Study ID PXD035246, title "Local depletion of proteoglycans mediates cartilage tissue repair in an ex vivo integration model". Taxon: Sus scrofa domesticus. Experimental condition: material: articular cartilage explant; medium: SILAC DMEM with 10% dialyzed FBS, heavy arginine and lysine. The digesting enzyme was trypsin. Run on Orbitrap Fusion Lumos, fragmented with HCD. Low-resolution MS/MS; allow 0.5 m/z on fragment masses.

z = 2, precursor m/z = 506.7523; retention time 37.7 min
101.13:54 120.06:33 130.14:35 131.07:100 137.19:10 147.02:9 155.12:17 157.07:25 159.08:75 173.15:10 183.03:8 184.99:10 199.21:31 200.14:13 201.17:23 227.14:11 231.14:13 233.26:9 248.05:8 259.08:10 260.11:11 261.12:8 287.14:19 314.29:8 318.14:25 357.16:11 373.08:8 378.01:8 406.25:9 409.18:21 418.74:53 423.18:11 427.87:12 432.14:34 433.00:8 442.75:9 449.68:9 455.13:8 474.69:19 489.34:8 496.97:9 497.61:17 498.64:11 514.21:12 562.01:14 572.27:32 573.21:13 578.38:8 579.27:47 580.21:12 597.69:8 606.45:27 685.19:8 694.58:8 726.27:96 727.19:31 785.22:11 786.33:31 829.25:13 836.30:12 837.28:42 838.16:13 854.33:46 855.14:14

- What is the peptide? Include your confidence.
  SAQFFNYK(+8.01) (firm, 99%)

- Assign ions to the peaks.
  y1	155.12
y2	318.14
y3	432.14
y4	579.27
y5	726.27
y6	854.33
y6++	427.87
b2	159.08
b3	287.14
a2	131.07
a3	259.08
precursor-H2O++	497.61
Imm-F	120.06
y3 13C	433.00
y4 13C	580.21
y5 13C	727.19
y6 13C	855.14